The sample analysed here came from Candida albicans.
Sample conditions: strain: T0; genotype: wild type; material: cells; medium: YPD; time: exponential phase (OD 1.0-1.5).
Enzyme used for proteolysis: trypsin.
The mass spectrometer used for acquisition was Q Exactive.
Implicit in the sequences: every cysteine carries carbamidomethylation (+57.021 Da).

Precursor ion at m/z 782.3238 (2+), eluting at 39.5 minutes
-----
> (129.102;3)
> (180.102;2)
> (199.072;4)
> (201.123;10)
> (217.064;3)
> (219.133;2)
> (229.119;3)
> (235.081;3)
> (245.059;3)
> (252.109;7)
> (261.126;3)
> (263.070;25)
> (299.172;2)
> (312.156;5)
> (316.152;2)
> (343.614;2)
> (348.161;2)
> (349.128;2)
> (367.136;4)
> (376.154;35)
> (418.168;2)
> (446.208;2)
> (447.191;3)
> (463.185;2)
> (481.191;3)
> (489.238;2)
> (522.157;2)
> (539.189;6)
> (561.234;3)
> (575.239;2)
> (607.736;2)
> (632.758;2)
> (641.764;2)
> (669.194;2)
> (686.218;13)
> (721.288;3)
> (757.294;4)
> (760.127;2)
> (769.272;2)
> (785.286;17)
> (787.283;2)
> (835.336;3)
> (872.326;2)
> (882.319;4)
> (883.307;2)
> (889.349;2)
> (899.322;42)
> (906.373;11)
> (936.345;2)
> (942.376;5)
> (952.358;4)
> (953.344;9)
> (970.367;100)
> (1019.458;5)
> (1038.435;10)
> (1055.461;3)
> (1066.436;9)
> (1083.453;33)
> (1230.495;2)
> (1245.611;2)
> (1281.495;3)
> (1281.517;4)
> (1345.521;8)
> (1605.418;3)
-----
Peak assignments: y2-H2O 201.123, y2 219.133, int DL 229.119, b2-NH3 235.081, b2 252.109, int IM[Oxidation] 261.126, int DM[Oxidation] 263.070, int NAI 299.172, y3-H2O 316.152, b3-H2O 349.128, b3 367.136, int IM[Oxidation]D 376.154, int NAIM[Oxidation] 446.208, int AIM[Oxidation]D 447.191, y4-H2O 463.185, y4 481.191, int IM[Oxidation]DL 489.238, b5-NH3 522.157, b5 539.189, b6-NH3 669.194, b6 686.218, b13-NH3++ 721.288, a7 757.294, b7 785.286, b8-CH4SO 835.336, b8-NH3 882.319, b8 899.322, b9-CH4SO 906.373, a9 942.376, b9-H2O 952.358, b9-NH3 953.344, b9 970.367, b10-CH4SO 1019.458, a10 1055.461, b10-NH3 1066.436, b10 1083.453, b11 1230.495, b12-CH4SO 1281.517, b12 1345.521
Putative peptide: NHDGDM[Oxidation]VNAIM[Oxidation]DLS
Confidence in the match: confident
Mods: oxidation on M6 and oxidation on M11; Monoisotopic mass: 1562.6341 Da; Backbone bonds with an ion: 10 of 13; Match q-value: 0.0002; Organism: Candida albicans; Precursor neutral mass: 1562.633 Da